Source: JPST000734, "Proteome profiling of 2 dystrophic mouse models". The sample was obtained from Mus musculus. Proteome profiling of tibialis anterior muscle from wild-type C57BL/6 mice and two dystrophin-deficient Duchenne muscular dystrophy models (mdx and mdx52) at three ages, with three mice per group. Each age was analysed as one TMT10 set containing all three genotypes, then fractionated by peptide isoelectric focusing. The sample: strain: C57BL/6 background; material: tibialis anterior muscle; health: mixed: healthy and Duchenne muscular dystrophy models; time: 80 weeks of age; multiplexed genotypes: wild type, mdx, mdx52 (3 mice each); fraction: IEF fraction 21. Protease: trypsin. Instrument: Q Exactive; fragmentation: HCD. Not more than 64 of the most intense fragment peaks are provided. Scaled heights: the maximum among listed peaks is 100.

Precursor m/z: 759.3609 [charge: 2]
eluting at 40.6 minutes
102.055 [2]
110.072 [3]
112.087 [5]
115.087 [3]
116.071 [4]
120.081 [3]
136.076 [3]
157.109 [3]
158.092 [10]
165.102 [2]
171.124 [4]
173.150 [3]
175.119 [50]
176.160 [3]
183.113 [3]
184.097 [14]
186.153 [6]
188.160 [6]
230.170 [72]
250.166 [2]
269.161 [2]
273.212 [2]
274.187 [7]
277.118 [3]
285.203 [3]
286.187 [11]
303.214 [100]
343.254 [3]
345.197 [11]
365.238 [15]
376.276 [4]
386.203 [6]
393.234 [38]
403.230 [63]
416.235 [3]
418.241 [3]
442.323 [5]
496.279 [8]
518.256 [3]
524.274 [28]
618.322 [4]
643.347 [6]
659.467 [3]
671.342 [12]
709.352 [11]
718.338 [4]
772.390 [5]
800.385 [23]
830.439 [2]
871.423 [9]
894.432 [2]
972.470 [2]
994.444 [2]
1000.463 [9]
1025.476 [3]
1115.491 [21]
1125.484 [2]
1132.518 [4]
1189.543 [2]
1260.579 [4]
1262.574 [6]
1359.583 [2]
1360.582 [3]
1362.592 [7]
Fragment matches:
y1: 175.119
y2: 403.230
y3: 518.256
y5: 718.338
y7: 994.444
y8: 1125.484
b1: 393.234
b2: 524.274
b3: 671.342
b4: 800.385
b5: 871.423
b6: 1000.463
b7: 1115.491
y1-H2O: 157.109
y1-NH3: 158.092
y2-NH3: 386.203
a1: 365.238
a2: 496.279
a3: 643.347
a4: 772.390
a6: 972.470
int FE: 277.118
imm. E: 102.055
imm. R-NH3: 112.087
imm. F: 120.081
imm. Y: 136.076
cleaved tag: 230.170
Peptide candidates: {"[+229.1629]-YMFEAEDK[+100.0160]R": "90%"}
Modified residues: a TMT 6/10/11-plex tag on the N-terminus and succinylation on K8
Molecular formula: C64[13C]4H101N14[15N]O22S
Bonds covered: 8 of 8
Protein: Titin (Ttn, A2ASS6)
Stretches of unproven order: none